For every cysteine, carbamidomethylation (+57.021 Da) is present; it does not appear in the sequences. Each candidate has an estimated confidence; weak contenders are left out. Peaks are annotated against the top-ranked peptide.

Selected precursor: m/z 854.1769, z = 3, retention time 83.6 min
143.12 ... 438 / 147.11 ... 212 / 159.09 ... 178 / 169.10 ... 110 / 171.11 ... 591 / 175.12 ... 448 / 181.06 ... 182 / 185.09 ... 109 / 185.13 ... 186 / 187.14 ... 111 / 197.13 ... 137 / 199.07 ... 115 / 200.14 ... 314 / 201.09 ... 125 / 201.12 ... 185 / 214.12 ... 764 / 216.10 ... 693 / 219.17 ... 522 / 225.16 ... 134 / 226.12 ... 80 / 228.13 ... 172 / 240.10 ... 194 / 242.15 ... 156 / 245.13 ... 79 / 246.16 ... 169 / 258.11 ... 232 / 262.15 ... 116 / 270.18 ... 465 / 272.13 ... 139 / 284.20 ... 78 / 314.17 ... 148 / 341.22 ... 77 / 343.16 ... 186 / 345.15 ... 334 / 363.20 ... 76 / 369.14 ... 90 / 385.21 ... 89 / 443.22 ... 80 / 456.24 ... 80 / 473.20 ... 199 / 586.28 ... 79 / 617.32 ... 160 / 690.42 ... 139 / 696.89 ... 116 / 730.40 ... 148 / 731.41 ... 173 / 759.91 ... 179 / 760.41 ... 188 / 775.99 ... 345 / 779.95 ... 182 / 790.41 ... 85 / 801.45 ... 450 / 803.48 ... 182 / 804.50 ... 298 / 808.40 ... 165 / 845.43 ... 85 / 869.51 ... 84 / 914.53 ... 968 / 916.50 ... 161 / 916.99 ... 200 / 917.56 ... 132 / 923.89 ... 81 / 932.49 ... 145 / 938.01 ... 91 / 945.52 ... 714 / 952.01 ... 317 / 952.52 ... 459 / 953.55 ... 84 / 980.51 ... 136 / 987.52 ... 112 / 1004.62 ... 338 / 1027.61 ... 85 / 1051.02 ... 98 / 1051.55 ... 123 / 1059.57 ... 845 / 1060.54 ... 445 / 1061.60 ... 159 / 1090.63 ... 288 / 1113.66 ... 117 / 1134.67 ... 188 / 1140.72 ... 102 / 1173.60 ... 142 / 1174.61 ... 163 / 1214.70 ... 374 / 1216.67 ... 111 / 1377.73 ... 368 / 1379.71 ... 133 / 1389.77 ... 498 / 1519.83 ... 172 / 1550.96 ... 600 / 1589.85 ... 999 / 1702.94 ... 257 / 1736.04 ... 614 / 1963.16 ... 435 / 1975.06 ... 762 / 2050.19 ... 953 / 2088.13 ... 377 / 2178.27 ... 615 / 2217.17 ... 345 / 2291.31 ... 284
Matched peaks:
  175.12 y1
  262.15 y2
  914.53 y8
  1027.61 y9
  1140.72 y10
  1550.96 y14
  775.99 y14 2+
  1736.04 y16
  1963.16 y19
  2050.19 y20
  2178.27 y22
  2291.31 y23
  171.11 b2
  270.18 b3
  143.12 a2
  216.10 internal GAS
  228.13 internal GGI
  242.15 internal LGA
  284.20 internal AVL
  341.22 internal AVLG
Candidate: VAVLGASGGIGQPLSLLLK[+14.0157]NSPLVSR (doubtful)
Observed mass: 2559.509 Da

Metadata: The sample under study is from Homo sapiens. The proteins had been digested by trypsin.